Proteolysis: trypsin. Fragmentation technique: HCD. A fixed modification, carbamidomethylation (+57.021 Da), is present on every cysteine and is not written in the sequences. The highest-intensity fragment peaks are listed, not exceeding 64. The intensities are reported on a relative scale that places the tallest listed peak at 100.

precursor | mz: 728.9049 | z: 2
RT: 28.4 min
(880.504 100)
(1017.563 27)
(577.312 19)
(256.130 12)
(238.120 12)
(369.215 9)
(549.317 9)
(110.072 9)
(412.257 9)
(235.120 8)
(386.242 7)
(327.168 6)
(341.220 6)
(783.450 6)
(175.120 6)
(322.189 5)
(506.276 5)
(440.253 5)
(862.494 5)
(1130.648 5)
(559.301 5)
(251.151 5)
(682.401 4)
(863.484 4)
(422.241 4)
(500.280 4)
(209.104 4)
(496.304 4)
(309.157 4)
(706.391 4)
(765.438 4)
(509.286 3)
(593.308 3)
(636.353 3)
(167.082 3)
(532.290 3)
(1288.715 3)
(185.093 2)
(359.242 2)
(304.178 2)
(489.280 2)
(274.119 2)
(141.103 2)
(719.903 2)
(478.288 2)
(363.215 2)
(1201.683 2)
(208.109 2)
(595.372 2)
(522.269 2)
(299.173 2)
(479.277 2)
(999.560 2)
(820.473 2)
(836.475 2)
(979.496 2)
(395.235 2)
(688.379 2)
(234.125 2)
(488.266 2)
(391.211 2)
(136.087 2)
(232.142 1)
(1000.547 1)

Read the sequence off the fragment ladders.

Precursor neutral mass is 1455.795 Da (m/z 728.9049, charge state 2+).

y series | from C-terminus | start H2O + H+ (19.018):
y1 175.120: +156.102 = R
y3 359.242: +184.122 = possibly A + L/I (order not shown)
y4 496.304: +137.062 = H
y5 595.372: +99.068 = V
y6 682.401: +87.029 = S
y7 783.450: +101.049 = T
y8 880.504: +97.054 = P
y9 1017.563: +137.059 = H
y10 1130.648: +113.085 = L/I
y11 1201.683: +71.035 = A
y12 1288.715: +87.032 = S
Last y ion to MH+: 168.09 = possibly A + P (order not shown)

Series: b; read from: N-terminus; start: a proton (1.007):
b? 256.130: +255.123 = an unread stretch
b? 327.168: +71.038 = A
b? 440.253: +113.085 = L/I
b? 577.312: +137.059 = H

Partial sequence: {168.09}SALHPTSVH{184.122}R. Any L could be I.

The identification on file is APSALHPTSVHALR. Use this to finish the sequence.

168.09: AP, 168.090 by calculation
184.122: AL, 184.121 by calculation
The whole peptide comes to 1455.795 Da, against 1455.795 measured.

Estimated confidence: 99%
Peak identities:
y(8)+ 880.50
y(9)+ 1017.56
b(6)+ 577.31
b(3)+ 256.13
b(3)-H2O+ 238.12
int. PSAL 369.22
a(6)+ 549.32
immonium H 110.07
a(5)+ 412.26
int. HP 235.12
b(4)+ 327.17
y(7)+ 783.45
y(1)+ 175.12
int. ALH 322.19
int. PSALH 506.28
b(5)+ 440.25
y(8)-H2O+ 862.49
y(10)+ 1130.65
b(6)-H2O+ 559.30
int. LH 251.15
y(6)+ 682.40
y(8)-NH3+ 863.48
b(5)-H2O+ 422.24
y(9)-H2O++ 500.28
int. HA 209.10
y(4)+ 496.30
b(4)-H2O+ 309.16
y(7)-H2O+ 765.44
y(9)++ 509.29
int. PTSVHA 593.31
y(12)-NH3++ 636.35
int. PS-H2O 167.08
y(12)+ 1288.72
int. PS 185.09
y(3)+ 359.24
a(2)+ 141.10
precursor-H2O++ 719.90
y(4)-H2O+ 478.29
y(11)+ 1201.68
y(5)+ 595.37
int. PTSVH 522.27
a(4)+ 299.17
y(4)-NH3+ 479.28
y(9)-H2O+ 999.56